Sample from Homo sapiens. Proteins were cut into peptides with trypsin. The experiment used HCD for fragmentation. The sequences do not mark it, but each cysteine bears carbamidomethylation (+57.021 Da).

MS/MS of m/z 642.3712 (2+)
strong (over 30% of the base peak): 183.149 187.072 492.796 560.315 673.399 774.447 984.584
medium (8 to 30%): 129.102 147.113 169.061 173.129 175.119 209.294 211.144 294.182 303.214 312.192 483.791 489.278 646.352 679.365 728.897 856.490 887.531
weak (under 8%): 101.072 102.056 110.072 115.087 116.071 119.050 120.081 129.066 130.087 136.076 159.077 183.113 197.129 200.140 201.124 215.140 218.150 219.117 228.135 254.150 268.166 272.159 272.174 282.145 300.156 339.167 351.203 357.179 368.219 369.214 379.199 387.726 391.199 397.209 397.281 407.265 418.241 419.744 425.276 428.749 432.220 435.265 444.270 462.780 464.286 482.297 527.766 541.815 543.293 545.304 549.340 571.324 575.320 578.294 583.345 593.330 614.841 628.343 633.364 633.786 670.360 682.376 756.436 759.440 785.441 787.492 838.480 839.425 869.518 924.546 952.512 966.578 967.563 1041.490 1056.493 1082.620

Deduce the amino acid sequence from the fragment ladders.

The precursor ion at m/z 642.3712 carries charge 2+, so its neutral mass is 1282.728 Da.

y series, C-terminal residue first, counted from water plus a proton (19.018):
y1 147.113: +128.095 = K
y2 303.214: +156.101 = R
y3 418.241: +115.027 = D
y4 489.278: +71.037 = A
y5 560.315: +71.037 = A
y6 673.399: +113.084 = L/I
y7 774.447: +101.048 = T
y8 887.531: +113.084 = L/I
y9 984.584: +97.053 = P
Taking the last y ion from MH+ leaves 299.15 = a gap that may be L/I + W (this step gives no order)

b series, N-terminal residue first, counted from a proton (1.007):
b(n) 187.072: +186.065 = a gap that may be W, or A + D, or E + G (this step gives no order)
b(n) 300.156: +113.084 = L/I
b(n) 397.209: +97.053 = P

Partial sequence: (186.065 Da)LPLTLAADRK. Each L may be isoleucine.

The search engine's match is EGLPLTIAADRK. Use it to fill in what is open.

186.065 = EG (calculated 186.064)
Whole peptide: calculated 1282.725 Da, measured 1282.728.

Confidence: near certain
Assigned peaks:
ion	m/z
a1	102.056
y1-H2O	129.102
y1-NH3	130.087
y1	147.113
a2	159.077
b2-H2O	169.061
internal LP-CO	183.149
b2	187.072
internal LT-H2O	197.129
internal LP	211.144
internal LT	215.140
internal GLP	268.166
a3	272.159
b3-H2O	282.145
internal PLT-H2O	294.182
b3	300.156
y2	303.214
internal PLT	312.192
a4	369.214
b4-H2O	379.199
y7++	387.726
b4	397.209
y3	418.241
internal LPLT	425.276
y8-H2O++	435.265
y8++	444.270
y9-H2O++	483.791
y4	489.278
y9++	492.796
y5-NH3	543.293
y10++	549.340
y5	560.315
b6-H2O	593.330
prec-H2O++	633.364
y6	673.399
y7-H2O	756.436
y7	774.447
y8-H2O	869.518
y8	887.531
y9-H2O	966.578
y9-NH3	967.563
y9	984.584